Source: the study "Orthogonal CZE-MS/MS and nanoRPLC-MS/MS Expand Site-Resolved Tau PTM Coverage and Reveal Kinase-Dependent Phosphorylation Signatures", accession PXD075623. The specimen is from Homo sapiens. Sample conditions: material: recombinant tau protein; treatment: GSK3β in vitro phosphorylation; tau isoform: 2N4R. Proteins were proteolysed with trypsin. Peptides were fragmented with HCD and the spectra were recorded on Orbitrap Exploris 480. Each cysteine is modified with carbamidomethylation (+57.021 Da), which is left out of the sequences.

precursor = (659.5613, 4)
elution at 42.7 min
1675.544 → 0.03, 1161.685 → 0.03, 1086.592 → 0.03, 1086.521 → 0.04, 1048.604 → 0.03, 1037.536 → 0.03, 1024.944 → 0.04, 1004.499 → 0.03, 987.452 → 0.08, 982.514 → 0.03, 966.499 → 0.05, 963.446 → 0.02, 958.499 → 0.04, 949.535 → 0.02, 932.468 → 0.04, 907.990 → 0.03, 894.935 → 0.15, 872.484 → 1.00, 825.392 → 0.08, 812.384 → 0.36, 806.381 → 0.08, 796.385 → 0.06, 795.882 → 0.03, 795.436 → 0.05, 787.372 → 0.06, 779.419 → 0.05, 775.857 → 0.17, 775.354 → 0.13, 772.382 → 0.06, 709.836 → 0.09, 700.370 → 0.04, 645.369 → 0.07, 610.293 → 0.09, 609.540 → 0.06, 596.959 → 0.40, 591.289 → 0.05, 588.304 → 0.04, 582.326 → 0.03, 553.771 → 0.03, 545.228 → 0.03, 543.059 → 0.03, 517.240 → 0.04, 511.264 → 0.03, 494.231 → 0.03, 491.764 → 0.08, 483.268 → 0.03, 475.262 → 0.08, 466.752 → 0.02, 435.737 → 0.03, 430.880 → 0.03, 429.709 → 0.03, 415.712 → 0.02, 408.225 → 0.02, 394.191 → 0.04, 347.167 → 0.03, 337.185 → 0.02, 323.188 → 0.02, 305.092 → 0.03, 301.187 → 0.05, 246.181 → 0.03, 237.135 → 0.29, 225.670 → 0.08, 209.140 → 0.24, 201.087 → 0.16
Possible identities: {"AEPRQEFEVMEDHAGTYGLGDRK": "good"}
PTMs: none; Explained intensity: 30%; Backbone bonds with an ion: 9 of 22; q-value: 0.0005; Protein match: Microtubule-associated protein tau (MAPT, P10636); Protein's organism: Homo sapiens; Stretches of unproven order: A1-E2, P3-F7, E11-H13, G15-Y17, G18-L19, G20-K23
Identified fragments:
- 475.26: y4
- 645.37: y6
- 323.19: y6++
- 966.50: y9
- 1037.54: y10
- 709.84: y13++
- 775.35: y14++
- 517.24: y14+++
- 812.38: y21+++
- 609.54: y21++++
- 201.09: b2
- 429.71: b7++
- 987.45: b8
- 494.23: b8++
- 1086.52: b9
- 347.17: b6-H2O++
- 511.26: internal EPRQ
- 787.37: internal PRQEFE
- 775.86: y14++ iso1